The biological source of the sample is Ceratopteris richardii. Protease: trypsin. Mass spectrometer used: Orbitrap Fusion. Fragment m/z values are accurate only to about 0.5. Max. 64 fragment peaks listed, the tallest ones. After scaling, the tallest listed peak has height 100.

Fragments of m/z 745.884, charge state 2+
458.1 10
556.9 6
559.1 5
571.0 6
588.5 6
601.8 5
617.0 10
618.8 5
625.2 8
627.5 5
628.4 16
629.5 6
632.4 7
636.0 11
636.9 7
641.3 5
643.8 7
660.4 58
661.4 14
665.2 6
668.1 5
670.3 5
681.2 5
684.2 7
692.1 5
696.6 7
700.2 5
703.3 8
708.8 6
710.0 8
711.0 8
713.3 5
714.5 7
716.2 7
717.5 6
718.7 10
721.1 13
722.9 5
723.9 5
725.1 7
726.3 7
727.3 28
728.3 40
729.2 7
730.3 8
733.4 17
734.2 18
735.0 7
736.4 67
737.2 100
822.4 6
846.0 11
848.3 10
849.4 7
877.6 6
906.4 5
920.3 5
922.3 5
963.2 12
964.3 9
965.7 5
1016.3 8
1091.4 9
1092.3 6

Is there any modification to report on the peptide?
No, none to report.

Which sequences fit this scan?
#1 QAAEQDGYGLAVLR (prob. 99%)

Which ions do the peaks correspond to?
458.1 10 y(4)+
556.9 6 unassigned
559.1 5 unassigned
571.0 6 unassigned
588.5 6 unassigned
601.8 5 unassigned
617.0 10 unassigned
618.8 5 unassigned
625.2 8 b(6)-H2O+
627.5 5 unassigned
628.4 16 y(6)+
629.5 6 y(6)+ M+1
632.4 7 unassigned
636.0 11 unassigned
636.9 7 unassigned
641.3 5 unassigned
643.8 7 unassigned
660.4 58 unassigned
661.4 14 unassigned
665.2 6 unassigned
668.1 5 unassigned
670.3 5 unassigned
681.2 5 unassigned
684.2 7 unassigned
692.1 5 unassigned
696.6 7 unassigned
700.2 5 b(7)+
703.3 8 unassigned
708.8 6 unassigned
710.0 8 unassigned
711.0 8 unassigned
713.3 5 unassigned
714.5 7 unassigned
716.2 7 unassigned
717.5 6 unassigned
718.7 10 unassigned
721.1 13 unassigned
722.9 5 unassigned
723.9 5 unassigned
725.1 7 unassigned
726.3 7 unassigned
727.3 28 unassigned
728.3 40 unassigned
729.2 7 unassigned
730.3 8 unassigned
733.4 17 unassigned
734.2 18 unassigned
735.0 7 unassigned
736.4 67 precursor-H2O++
737.2 100 unassigned
822.4 6 unassigned
846.0 11 unassigned
848.3 10 y(8)+
849.4 7 y(8)+ M+1
877.6 6 unassigned
906.4 5 unassigned
920.3 5 b(9)+
922.3 5 unassigned
963.2 12 y(9)+
964.3 9 y(9)+ M+1
965.7 5 unassigned
1016.3 8 b(10)-NH3+
1091.4 9 y(10)+
1092.3 6 y(10)+ M+1

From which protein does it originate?
Importin N-terminal domain-containing protein (KP509_21G087100, A0A8T2SE19), residues 36 to 49.

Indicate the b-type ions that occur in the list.
b7 and b9.